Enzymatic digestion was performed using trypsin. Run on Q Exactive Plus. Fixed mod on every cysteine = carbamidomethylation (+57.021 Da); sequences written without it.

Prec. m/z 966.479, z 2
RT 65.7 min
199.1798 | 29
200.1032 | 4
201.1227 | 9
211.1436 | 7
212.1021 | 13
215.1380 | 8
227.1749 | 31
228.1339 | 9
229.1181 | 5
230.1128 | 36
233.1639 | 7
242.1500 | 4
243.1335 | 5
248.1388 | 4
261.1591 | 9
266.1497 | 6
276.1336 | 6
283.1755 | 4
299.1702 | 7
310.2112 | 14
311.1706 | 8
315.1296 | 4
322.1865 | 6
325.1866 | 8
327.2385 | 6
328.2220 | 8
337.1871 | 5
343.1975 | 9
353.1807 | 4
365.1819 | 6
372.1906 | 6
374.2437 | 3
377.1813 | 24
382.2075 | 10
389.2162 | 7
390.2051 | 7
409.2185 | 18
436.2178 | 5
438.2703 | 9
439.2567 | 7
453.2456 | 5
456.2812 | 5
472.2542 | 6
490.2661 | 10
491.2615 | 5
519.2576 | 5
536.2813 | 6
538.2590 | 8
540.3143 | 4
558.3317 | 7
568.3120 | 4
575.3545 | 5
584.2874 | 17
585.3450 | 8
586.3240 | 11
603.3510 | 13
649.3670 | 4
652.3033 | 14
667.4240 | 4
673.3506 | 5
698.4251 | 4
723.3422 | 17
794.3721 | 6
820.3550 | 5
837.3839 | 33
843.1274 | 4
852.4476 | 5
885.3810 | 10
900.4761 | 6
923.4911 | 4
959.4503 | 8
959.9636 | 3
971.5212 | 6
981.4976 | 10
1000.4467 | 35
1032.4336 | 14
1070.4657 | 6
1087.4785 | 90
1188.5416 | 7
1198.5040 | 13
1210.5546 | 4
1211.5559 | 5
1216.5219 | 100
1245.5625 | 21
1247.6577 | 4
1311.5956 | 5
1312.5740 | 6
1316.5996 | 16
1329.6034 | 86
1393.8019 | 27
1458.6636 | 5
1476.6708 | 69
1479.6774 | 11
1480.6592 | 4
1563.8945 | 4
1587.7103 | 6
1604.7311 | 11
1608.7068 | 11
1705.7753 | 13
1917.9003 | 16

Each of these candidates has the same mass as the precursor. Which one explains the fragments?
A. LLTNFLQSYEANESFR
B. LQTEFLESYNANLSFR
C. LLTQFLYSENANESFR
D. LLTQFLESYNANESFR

(D)
Number of matched b and y ions: 9 for A, 4 for B, 15 for C and 17 for D.

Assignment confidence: 0.99
Annotation:
199.1798 → a2
212.1021 → int TQ-18
215.1380 → int LT
227.1749 → b2
230.1128 → int TQ
233.1639 → int FL-28
243.1335 → int LE
248.1388 → int QF-28
261.1591 → int FL
276.1336 → int QF
310.2112 → b3-18
315.1296 → int ANE
322.1865 → y2
325.1866 → int LTQ-18
328.2220 → b3
343.1975 → int LTQ
377.1813 → int TQF
389.2162 → int QFL
409.2185 → y3
438.2703 → b4-18
439.2567 → b4-17
456.2812 → b4
490.2661 → int LTQF
538.2590 → y4
575.3545 → a5
586.3240 → b5-17
603.3510 → b5
652.3033 → y5
698.4251 → b6-18
723.3422 → y6
820.3550 → y7-17
837.3839 → y7
1000.4467 → y8
1087.4785 → y9
1198.5040 → y10-18
1216.5219 → y10
1311.5956 → y11-18
1312.5740 → y11-17
1329.6034 → y11
1458.6636 → y12-18
1476.6708 → y12
1587.7103 → y13-17
1604.7311 → y13
1705.7753 → y14